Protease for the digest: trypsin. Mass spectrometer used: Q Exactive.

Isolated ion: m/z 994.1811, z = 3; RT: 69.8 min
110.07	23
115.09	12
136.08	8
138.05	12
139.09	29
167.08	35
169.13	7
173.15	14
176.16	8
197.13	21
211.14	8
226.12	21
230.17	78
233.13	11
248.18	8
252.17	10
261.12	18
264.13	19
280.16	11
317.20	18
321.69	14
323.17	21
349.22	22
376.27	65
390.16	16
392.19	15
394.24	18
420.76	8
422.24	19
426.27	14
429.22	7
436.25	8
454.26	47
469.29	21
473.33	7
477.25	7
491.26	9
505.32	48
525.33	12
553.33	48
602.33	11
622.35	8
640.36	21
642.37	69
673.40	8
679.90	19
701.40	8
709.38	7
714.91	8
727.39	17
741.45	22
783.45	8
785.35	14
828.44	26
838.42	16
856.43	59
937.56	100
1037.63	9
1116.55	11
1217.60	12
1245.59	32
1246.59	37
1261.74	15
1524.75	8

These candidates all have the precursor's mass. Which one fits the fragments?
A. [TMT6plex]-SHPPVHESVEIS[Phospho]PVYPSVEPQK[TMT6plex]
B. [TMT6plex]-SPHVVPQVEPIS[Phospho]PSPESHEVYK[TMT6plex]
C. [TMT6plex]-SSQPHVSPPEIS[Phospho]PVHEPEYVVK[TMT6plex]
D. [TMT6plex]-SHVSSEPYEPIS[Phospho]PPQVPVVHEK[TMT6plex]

Answer: D, [TMT6plex]-SHVSSEPYEPIS[Phospho]PPQVPVVHEK[TMT6plex].

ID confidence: high
Peak assignments: 376.27 y1, 505.32 y2, 642.37 y3, 321.69 y3++, 741.45 y4, 420.76 y5++, 937.56 y6, 469.29 y6++, 1261.74 y9, 679.90 y10++, 317.20 b1, 454.26 b2, 553.33 b3, 640.36 b4, 727.39 b5, 856.43 b6, 477.25 b7++, 1116.55 b8, 1245.59 b9, 436.25 b2-H2O, 622.35 b4-H2O, 709.38 b5-H2O, 838.42 b6-H2O, 1524.75 b12-H3PO4, 426.27 a2, 525.33 a3, 828.44 a6, 1217.60 a9, 169.13 internal VP-CO, 197.13 internal VP, 211.14 internal PI, 226.12 internal PQ, 233.13 internal PY-CO, 261.12 internal PY, 323.17 internal PPQ, 390.16 internal EPY, 422.24 internal PPQV, 110.07 imm(H), 136.08 imm(Y), 230.17 whole tag, 1246.59 b9 iso1